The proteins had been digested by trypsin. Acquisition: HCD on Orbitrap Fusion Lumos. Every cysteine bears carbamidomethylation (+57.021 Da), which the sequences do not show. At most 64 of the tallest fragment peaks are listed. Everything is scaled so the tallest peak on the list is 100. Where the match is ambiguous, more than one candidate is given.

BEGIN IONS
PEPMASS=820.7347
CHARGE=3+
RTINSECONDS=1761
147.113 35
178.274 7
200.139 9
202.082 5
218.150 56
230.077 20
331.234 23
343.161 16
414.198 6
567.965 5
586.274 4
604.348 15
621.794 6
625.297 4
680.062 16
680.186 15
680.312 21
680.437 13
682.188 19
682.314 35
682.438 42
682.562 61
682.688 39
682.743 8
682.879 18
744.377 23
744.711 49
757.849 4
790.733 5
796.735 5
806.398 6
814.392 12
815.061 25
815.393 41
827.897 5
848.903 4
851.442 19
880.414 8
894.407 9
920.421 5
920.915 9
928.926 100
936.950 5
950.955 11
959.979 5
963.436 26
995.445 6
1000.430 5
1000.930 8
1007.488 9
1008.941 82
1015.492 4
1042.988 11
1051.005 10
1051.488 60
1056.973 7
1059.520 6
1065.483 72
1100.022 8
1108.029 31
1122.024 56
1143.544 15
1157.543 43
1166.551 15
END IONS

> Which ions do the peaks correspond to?
147.113 -> y_1; 200.139 -> y_2-H2O; 202.082 -> a_2; 218.150 -> y_2; 230.077 -> b_2; 331.234 -> y_3; 343.161 -> b_3; 414.198 -> b_4; 604.348 -> y_5; 621.794 -> b_11^2+; 744.377 -> y_20^3+; 744.711 -> y_20^3+ M+1; 815.061 -> precursor-NH3^3+; 815.393 -> precursor-NH3^3+ M+1; 827.897 -> b_15^2+; 851.442 -> y_15^2+; 920.421 -> b_17-NH3^2+; 920.915 -> b_17-NH3^2+ M+1; 928.926 -> b_17^2+; 1000.430 -> b_18-NH3^2+; 1000.930 -> b_18-NH3^2+ M+1; 1008.941 -> b_18^2+; 1015.492 -> y_18-NH3^2+; 1051.005 -> y_19-NH3^2+; 1056.973 -> b_19-NH3^2+; 1059.520 -> y_19^2+; 1065.483 -> b_19^2+; 1122.024 -> b_20^2+; 1157.543 -> b_21^2+

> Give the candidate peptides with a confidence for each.
1. NDLAETDRGNRLANNSDCILAK (99%)